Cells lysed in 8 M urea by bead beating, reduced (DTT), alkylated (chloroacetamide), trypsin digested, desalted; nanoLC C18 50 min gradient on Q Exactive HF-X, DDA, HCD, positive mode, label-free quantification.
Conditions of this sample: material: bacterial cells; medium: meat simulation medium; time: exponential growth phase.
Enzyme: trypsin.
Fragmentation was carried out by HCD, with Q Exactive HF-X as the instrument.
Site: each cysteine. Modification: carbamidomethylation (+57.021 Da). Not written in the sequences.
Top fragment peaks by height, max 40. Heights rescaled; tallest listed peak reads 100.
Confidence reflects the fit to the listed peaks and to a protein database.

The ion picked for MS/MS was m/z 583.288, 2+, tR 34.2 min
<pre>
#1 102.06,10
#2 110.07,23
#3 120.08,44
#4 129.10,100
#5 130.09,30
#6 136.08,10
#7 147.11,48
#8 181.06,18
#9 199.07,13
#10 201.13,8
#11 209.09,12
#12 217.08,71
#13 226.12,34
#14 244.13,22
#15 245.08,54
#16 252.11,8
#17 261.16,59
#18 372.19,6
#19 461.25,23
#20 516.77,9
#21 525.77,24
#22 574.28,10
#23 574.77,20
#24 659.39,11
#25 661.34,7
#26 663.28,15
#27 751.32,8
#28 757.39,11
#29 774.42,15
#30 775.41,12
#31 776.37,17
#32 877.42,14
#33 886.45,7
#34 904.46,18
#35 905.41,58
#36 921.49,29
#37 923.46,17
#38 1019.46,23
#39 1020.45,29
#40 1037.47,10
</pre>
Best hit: DEFDRLENK
Estimated probability: 99%
Modified residues: none | Elemental formula: C49H76N14O19 | Matched intensity: 77% | Bond coverage: 8 of 8 | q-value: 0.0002 | Protein match: 5-dehydro-2-deoxygluconokinase (iolC, A0A1D2KH85) | Precursor neutral mass: 1164.561 Da
Marked peaks: y1+ = 147.11, y2+ = 261.16, y5+ = 659.39, y6+ = 774.42, y7+ = 921.49, y7++ = 461.25, y8++ = 525.77, b2+ = 245.08, b5+ = 663.28, b6+ = 776.37, b7+ = 905.41, b8+ = 1019.46, y1-H2O+ = 129.10, y1-NH3+ = 130.09, y2-NH3+ = 244.13, y3-H2O+ = 372.19, y6-NH3+ = 757.39, y7-NH3+ = 904.46, y8-H2O++ = 516.77, a2+ = 217.08, a7+ = 877.42, precursor-H2O++ = 574.28, precursor-NH3++ = 574.77, immonium E = 102.06, immonium F = 120.08